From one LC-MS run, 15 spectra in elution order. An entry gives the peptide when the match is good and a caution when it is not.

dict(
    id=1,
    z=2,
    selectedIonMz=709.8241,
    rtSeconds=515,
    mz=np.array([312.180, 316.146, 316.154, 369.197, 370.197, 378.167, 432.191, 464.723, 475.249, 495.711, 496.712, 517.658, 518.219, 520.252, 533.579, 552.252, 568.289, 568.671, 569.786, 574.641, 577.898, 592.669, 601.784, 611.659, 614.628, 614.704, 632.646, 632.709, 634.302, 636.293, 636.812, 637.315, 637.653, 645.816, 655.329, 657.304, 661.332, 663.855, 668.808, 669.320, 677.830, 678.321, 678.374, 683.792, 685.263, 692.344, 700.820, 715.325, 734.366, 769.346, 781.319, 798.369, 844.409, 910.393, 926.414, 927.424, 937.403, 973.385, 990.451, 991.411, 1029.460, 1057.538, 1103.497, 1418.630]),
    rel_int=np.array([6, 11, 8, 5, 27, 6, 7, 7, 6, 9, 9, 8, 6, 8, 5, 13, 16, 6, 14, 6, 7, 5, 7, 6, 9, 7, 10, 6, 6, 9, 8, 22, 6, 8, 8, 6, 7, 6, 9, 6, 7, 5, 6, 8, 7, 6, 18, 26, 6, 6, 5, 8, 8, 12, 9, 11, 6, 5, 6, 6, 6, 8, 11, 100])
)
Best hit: ESVLQM(ox)M(ox)QAGHR (prob. 0.99)
Mods: oxidation on M6 and oxidation on M7
Order taken from the database: E1-S2, Q5-M6, Q8-A9, H11-R12
Labelled peaks: 312.180 [y2], 316.146 [b3], 369.197 [y3], 495.711 [y8(2+)], 520.252 [y9-64(2+)], 552.252 [y9(2+)], 568.289 [y5], 569.786 [y10-64(2+)], 601.784 [y10(2+)], 636.293 [y11-18(2+)], 700.820 [parent-18(2+)], 715.325 [y6], 926.414 [y8-64], 973.385 [y8-17], 1103.497 [y9], 1418.630 [parent]

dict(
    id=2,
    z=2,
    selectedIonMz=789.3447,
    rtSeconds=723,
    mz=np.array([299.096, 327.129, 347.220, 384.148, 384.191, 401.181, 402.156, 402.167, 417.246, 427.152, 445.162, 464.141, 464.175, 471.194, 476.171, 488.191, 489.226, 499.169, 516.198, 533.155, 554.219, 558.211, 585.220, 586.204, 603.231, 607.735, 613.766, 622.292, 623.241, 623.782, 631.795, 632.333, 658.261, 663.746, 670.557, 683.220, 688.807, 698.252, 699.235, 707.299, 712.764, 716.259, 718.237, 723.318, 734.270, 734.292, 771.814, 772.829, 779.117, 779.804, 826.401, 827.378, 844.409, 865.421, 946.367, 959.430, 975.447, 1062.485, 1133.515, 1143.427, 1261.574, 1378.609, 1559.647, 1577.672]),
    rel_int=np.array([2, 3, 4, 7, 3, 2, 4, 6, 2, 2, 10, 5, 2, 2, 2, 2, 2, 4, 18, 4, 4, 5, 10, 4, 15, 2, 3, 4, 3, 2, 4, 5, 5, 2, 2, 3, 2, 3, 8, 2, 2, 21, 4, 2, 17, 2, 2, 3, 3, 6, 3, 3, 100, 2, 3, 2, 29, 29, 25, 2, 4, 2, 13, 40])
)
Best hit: NSDQASMPDNTAAQK (prob. 0.99)
Mods: none
Order taken from the database: N1-S2, P8-D9, N10-T11, A12-K15
Labelled peaks: 299.096 [b3-18], 327.129 [int PDN], 402.156 [int SDQA], 417.246 [y4], 427.152 [b4-18], 445.162 [b4], 499.169 [b5-17], 516.198 [b5], 585.220 [b6-18], 586.204 [b6-17], 603.231 [b6], 622.292 [y12-18(2+)], 632.333 [y6], 688.807 [y13(2+)], 716.259 [b7-18], 723.318 [y14-18(2+)], 734.270 [b7], 826.401 [y8-18], 827.378 [y8-17], 844.409 [y8], 975.447 [y9], 1062.485 [y10], 1133.515 [y11], 1143.427 [b11-18], 1261.574 [y12], 1577.672 [parent]

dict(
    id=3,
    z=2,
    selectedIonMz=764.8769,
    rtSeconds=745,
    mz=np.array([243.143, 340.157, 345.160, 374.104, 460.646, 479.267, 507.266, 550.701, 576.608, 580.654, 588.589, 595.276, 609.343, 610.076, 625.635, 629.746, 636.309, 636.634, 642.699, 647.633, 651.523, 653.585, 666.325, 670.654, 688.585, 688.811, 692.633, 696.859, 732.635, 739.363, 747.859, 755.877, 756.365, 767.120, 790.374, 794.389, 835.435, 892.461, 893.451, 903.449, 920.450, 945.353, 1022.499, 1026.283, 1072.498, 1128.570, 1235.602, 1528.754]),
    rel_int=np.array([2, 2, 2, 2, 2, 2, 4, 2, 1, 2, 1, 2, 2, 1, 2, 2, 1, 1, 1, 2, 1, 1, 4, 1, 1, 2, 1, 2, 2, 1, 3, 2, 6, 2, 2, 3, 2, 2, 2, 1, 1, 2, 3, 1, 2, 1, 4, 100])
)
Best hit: HGVNVEVQGPHEAR (prob. 0.90)
Mods: none
Order taken from the database: H1-V3, N4-V5, P10-R14
Labelled peaks: 479.267 [a5], 507.266 [b5], 636.309 [b6], 666.325 [y6], 755.877 [parent-18(2+)], 756.365 [parent-17(2+)], 794.389 [y7], 892.461 [a9], 893.451 [y8], 920.450 [b9], 1022.499 [y9], 1235.602 [y11], 1528.754 [parent]

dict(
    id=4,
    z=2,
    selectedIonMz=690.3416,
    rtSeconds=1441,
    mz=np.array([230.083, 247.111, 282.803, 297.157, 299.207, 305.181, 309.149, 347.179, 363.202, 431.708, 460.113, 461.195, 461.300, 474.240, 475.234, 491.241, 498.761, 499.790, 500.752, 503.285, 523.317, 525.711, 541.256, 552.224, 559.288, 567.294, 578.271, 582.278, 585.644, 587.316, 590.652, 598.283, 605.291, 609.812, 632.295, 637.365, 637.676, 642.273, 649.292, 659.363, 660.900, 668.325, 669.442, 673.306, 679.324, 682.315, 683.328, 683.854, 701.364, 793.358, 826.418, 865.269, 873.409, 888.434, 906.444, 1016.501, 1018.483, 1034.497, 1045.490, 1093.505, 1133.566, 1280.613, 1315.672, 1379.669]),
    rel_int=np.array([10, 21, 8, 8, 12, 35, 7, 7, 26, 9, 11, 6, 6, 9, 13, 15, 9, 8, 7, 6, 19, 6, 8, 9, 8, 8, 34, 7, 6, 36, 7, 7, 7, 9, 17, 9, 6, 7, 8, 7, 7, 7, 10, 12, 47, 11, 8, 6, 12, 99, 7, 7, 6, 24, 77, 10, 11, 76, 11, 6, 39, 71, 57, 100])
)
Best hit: VM(ox)VQINTSGEASK (prob. 0.99)
Mods: oxidation on M2
Order taken from the database: G9-E10, A11-K13
Labelled peaks: 247.111 [b2], 305.181 [y3], 474.240 [b4], 491.241 [y5], 523.317 [b5-64], 567.294 [y11(2+)], 578.271 [y6], 587.316 [b5], 632.295 [y12-17(2+)], 637.365 [b6-64], 679.324 [y7], 701.364 [b6], 793.358 [y8], 888.434 [y9-18], 906.444 [y9], 1016.501 [y10-18], 1034.497 [y10], 1133.566 [y11], 1280.613 [y12], 1379.669 [parent]

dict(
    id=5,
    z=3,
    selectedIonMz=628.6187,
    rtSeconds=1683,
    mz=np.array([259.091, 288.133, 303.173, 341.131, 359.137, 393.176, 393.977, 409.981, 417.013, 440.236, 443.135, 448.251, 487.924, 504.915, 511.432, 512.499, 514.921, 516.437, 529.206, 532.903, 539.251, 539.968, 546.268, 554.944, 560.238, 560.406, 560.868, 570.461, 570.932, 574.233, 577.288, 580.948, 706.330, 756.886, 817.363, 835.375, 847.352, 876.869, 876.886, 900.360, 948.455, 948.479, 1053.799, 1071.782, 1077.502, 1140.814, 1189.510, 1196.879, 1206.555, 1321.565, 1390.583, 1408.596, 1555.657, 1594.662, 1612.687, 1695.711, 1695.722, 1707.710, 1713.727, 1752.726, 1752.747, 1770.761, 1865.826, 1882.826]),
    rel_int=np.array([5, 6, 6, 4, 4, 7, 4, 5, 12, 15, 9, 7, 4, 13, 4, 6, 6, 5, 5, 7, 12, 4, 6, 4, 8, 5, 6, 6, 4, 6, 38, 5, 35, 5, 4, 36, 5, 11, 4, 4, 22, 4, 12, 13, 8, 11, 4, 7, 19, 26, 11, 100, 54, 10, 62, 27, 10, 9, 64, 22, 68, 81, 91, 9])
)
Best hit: LGTGFSDEELEEHHQR (prob. 0.99)
Mods: none
Order taken from the database: Q15-R16
Labelled peaks: 259.091 [int EE], 303.173 [y2], 393.176 [int TGFS], 440.236 [y3], 539.251 [y8(2+)], 577.288 [y4], 706.330 [y5], 817.363 [y6-18], 835.375 [y6], 876.886 [y15-18(2+)], 948.455 [y7], 1077.502 [y8], 1189.510 [y9-17], 1206.555 [y9], 1321.565 [y10], 1390.583 [y11-18], 1408.596 [y11], 1555.657 [y12], 1594.662 [y13-18], 1612.687 [y13], 1695.722 [y14-18], 1713.727 [y14], 1752.747 [y15-18], 1770.761 [y15]

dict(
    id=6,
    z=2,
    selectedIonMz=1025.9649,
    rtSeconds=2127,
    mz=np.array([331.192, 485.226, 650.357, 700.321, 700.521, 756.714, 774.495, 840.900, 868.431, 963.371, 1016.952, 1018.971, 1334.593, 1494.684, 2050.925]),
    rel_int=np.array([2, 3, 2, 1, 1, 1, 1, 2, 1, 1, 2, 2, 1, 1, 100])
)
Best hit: DAGQIQSPNYPDDYRPSK (prob. 0.60)
Labelled peaks: 331.192 [y3], 485.226 [b5], 650.357 [y5], 700.321 [b7], 1016.952 [parent-18(2+)], 1334.593 [y11-17]

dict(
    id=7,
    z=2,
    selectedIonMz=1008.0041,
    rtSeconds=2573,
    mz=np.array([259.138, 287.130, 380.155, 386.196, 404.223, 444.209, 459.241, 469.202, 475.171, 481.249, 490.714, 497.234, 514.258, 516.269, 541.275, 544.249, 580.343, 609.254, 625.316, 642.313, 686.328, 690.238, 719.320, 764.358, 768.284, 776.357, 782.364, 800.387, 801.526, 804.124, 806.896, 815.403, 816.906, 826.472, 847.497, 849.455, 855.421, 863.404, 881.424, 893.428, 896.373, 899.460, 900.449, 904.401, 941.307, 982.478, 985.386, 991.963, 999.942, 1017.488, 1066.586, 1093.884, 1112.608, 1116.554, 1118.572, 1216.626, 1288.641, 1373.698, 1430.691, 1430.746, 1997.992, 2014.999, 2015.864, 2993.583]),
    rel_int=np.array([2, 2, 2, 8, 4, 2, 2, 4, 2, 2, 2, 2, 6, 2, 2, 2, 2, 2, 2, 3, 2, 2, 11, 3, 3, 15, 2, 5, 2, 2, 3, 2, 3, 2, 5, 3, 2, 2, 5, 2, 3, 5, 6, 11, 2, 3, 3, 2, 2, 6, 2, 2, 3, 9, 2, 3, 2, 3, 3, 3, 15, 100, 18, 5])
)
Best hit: NTAVQAGSAVVLQGGEETQR (prob. 0.99)
Mods: none
Order taken from the database: N1-T2, S8-A9, G15-E17, T18-R20
Labelled peaks: 259.138 [a3], 287.130 [b3], 386.196 [b4], 404.223 [y3], 497.234 [b5-17], 514.258 [b5], 642.313 [b7], 719.320 [y6], 776.357 [y7], 782.364 [b9-18], 800.387 [b9], 806.896 [y16-17(2+)], 815.403 [y16(2+)], 881.424 [b10-18], 899.460 [b10], 900.449 [y18(2+)], 904.401 [y8], 1017.488 [y9], 1116.554 [y10], 1373.698 [y13], 1430.746 [y14], 2014.999 [parent]

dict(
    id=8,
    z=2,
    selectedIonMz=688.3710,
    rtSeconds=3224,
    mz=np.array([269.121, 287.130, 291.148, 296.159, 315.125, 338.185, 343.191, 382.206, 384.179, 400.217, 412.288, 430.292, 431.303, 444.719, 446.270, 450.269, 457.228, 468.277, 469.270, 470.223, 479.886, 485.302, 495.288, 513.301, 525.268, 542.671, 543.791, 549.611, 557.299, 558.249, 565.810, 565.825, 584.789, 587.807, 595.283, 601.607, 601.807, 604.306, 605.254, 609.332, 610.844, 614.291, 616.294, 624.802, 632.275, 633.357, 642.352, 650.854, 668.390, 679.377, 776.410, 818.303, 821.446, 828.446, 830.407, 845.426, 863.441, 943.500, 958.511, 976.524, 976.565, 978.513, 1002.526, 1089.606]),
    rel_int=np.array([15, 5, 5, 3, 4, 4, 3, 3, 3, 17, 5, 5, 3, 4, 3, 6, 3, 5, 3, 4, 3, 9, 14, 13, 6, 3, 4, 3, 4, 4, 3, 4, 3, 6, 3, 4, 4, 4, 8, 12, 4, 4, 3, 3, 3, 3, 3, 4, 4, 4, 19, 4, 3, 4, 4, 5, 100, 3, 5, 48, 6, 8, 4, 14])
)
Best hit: GTQLLSSGSDGLLK (prob. 0.90)
Mods: none
Order taken from the database: G1-T2, S7-K14
Labelled peaks: 269.121 [b3-18], 287.130 [b3], 382.206 [b4-18], 400.217 [b4], 412.288 [y4-18], 485.302 [a5], 495.288 [b5-18], 513.301 [b5], 609.332 [y12(2+)], 650.854 [y13-18(2+)], 776.410 [y8], 845.426 [y9-18], 863.441 [y9], 958.511 [y10-18], 976.524 [y10], 1089.606 [y11]

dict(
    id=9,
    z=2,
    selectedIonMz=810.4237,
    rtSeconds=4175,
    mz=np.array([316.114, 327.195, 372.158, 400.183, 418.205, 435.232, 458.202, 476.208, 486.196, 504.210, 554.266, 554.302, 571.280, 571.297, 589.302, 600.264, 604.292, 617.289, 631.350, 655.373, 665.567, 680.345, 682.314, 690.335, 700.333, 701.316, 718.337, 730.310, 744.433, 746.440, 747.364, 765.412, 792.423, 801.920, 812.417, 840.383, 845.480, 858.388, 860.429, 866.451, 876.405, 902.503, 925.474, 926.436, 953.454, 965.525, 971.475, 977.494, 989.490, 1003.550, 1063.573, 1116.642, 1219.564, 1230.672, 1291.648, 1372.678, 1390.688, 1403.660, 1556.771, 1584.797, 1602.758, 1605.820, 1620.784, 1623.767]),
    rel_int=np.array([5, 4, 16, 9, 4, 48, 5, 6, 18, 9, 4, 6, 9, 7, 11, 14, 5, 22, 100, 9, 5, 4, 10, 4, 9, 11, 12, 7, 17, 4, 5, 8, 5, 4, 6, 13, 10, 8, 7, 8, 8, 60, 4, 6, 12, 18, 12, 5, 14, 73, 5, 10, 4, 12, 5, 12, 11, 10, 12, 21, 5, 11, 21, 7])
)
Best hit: ELM(ox)NLTGTIPVPYR (prob. 0.99)
Mods: oxidation on M3
Order taken from the database: E1-M3, P10-V11, P12-R14
Labelled peaks: 372.158 [b3-18], 418.205 [y3-17], 435.232 [y3], 486.196 [b4-18], 504.210 [b4], 600.264 [b5-17], 617.289 [b5], 631.350 [y5], 680.345 [y12-18(2+)], 700.333 [b6-18], 701.316 [b6-17], 718.337 [b6], 744.433 [y6], 845.480 [y7], 858.388 [b8-18], 876.405 [b8], 902.503 [y8], 971.475 [b9-18], 989.490 [b9], 1003.550 [y9], 1116.642 [y10], 1230.672 [y11]

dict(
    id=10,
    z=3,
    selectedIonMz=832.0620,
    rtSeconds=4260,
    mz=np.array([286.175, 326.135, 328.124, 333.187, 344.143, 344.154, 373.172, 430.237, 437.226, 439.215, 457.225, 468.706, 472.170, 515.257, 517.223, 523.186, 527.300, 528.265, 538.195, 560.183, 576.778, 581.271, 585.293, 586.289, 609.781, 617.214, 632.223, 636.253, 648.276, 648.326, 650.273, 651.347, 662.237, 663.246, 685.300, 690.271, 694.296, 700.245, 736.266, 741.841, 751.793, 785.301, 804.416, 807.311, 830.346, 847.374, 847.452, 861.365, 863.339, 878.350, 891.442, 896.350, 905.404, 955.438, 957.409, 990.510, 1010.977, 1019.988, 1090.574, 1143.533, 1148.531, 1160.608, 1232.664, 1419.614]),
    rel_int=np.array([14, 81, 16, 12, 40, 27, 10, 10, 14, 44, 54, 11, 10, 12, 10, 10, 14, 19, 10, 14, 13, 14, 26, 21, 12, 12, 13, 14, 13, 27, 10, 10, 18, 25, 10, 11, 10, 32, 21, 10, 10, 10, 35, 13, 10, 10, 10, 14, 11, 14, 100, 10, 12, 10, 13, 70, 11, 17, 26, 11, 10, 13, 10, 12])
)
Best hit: (ac)-AETLAGSSDSGSGTAAVVSGVSEVGTR (prob. 0.90)
Mods: acetylation on the N-terminus
Order taken from the database: A1-T3, S7-A15, A16-V17, G20-V21, S22-V24, G25-R27
Labelled peaks: 286.175 [int TLA], 326.135 [b3-18], 333.187 [y3], 344.143 [b3], 373.172 [int GVSE], 437.226 [y9-18(2+)], 439.215 [b4-18], 457.225 [b4], 528.265 [b5], 585.293 [b6], 648.326 [y6], 804.416 [y8], 891.442 [y9], 955.438 [y21(2+)], 990.510 [y10], 1010.977 [y23-17(2+)], 1160.608 [y12]

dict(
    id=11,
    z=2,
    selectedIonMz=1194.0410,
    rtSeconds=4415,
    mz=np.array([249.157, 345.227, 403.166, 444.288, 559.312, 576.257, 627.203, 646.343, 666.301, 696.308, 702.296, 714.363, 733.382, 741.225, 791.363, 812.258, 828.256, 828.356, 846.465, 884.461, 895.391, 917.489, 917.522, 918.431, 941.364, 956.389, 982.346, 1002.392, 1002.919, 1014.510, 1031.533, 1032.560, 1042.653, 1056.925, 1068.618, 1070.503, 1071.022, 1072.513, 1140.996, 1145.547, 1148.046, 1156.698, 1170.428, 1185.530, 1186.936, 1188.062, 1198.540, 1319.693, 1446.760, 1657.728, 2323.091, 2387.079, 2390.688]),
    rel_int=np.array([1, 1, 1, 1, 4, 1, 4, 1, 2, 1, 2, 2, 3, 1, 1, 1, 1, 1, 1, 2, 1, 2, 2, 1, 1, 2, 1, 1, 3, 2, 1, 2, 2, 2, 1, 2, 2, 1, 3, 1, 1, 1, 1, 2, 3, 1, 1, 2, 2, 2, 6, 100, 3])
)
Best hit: TM(ox)M(ox)AC(cam)GGSIQTSVNALSSDVLGR (prob. 0.90)
Mods: oxidation on M2, oxidation on M3 and carbamidomethylation on C5
Order taken from the database: T1-C5, Q10-T11, S12-V13, L21-R23
Labelled peaks: 345.227 [y3], 444.288 [y4], 559.312 [y5], 627.203 [b5], 646.343 [y6], 733.382 [y7], 741.225 [b7], 828.256 [b8], 846.465 [y8], 917.489 [y9], 941.364 [b9], 1014.510 [y10-17], 1031.533 [y10], 1170.428 [b11], 1185.530 [parent-17(2+)], 1446.760 [y14], 2387.079 [parent]

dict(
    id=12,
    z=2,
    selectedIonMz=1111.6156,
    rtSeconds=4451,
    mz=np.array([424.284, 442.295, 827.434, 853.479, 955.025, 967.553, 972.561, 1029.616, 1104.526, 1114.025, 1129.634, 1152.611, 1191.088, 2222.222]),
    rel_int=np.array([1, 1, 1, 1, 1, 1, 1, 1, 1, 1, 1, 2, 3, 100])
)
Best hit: LLSKPQDALEGVVLSPSLEAR (prob. 0.60)
Labelled peaks: 424.284 [b4-18], 442.295 [b4], 853.479 [b8], 955.025 [y18(2+)], 1152.611 [b11]

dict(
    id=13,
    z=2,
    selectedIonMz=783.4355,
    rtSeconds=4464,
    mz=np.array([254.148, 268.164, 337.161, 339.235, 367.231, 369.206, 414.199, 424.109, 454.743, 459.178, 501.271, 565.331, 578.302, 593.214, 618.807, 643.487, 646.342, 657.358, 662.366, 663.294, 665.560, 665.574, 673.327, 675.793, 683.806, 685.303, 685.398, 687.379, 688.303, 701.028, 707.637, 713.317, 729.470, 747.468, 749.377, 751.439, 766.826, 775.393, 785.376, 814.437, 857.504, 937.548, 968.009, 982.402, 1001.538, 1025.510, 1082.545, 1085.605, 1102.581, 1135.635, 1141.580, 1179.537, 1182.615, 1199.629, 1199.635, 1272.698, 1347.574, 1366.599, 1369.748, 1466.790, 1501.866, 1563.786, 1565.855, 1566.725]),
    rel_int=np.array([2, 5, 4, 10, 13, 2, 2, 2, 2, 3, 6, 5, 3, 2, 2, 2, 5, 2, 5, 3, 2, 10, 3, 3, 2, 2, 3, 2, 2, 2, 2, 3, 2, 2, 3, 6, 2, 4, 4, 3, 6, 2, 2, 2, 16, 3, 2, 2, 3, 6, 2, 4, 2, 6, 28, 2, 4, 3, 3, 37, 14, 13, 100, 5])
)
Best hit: VPGLPTPIENM(ox)ILR (prob. 0.99)
Mods: oxidation on M11
Order taken from the database: P7-E9, N10-R14
Labelled peaks: 254.148 [b3], 268.164 [int PGL], 339.235 [a4], 367.231 [b4], 501.271 [y8(2+)], 565.331 [b6], 662.366 [y5], 751.439 [parent-64(2+)], 1001.538 [y8], 1102.581 [y9], 1135.635 [y10-64], 1182.615 [y10-17], 1199.635 [y10], 1369.748 [y12], 1466.790 [y13], 1565.855 [parent]

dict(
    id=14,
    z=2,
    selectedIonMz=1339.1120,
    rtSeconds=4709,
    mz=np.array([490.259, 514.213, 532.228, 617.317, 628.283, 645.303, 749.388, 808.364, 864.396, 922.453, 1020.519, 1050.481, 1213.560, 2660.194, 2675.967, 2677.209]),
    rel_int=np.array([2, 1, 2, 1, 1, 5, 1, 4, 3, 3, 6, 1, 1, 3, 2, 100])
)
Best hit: LSSDEIYLVDSGGQYWDGTTDVTR (prob. 0.90)
Mods: none
Order taken from the database: L1-E5, L8-V9, D10-Q14, G18-T20, D21-R24
Labelled peaks: 490.259 [y4], 514.213 [b5-18], 532.228 [b5], 645.303 [b6], 749.388 [y7], 808.364 [b7], 864.396 [y8], 1020.519 [b9], 1050.481 [y9], 1213.560 [y10], 2677.209 [parent]

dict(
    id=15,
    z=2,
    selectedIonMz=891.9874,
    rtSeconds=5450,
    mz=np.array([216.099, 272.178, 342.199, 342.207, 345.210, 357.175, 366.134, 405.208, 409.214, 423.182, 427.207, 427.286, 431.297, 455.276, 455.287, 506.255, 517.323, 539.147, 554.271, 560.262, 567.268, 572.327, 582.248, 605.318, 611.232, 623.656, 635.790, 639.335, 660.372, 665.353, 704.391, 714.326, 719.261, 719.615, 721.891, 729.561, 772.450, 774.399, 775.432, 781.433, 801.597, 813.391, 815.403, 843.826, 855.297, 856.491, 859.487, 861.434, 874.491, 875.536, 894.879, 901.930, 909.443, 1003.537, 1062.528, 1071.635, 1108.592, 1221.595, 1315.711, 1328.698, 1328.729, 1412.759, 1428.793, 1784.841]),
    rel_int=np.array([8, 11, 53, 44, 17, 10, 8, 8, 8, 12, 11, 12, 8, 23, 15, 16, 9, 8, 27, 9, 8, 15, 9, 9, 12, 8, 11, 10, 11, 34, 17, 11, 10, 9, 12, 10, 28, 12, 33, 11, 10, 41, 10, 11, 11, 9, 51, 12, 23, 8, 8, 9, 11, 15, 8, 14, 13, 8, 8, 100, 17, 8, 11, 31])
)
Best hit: LLDIPDLEVAVVTTER (prob. 0.99)
Mods: none
Order taken from the database: L1-D3, P5-L7, T14-R16
Labelled peaks: 342.199 [b3], 405.208 [y3], 455.287 [b4], 506.255 [y4], 605.318 [y5], 704.391 [y6], 775.432 [y7], 856.491 [y8-18], 874.491 [y8], 1003.537 [y9], 1328.698 [y12]
Probably mixed in: NEILDEVISLSQVTPK/2 at m/z 892.98, with 345.210 [y3], 357.175 [b3], 714.326 [b6], 772.450 [y7], 813.391 [b7], 859.487 [y8], 1071.635 [y10], 1315.711 [y12], 1428.793 [y13]

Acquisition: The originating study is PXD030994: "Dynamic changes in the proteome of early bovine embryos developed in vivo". Species of origin: Bos taurus. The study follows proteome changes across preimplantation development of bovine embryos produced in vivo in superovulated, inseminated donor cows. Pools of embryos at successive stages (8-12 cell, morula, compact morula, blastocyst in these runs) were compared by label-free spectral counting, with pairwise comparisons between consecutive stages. Embryo pools lysed, reduced, alkylated and Trypsin/LysC digested with PreOmics iST kit; one embryo-equivalent (~300 ng) on Aurora C18 nanoLC column, 120 min gradient, timsTOF Pro DDA-PASEF; spectral counting quantification. Sample conditions: strain: Holstein (donor dams); material: pooled embryos; setting: developed in vivo; time: blastocyst. For digestion, trypsin was used. Which instrument? timsTOF Pro.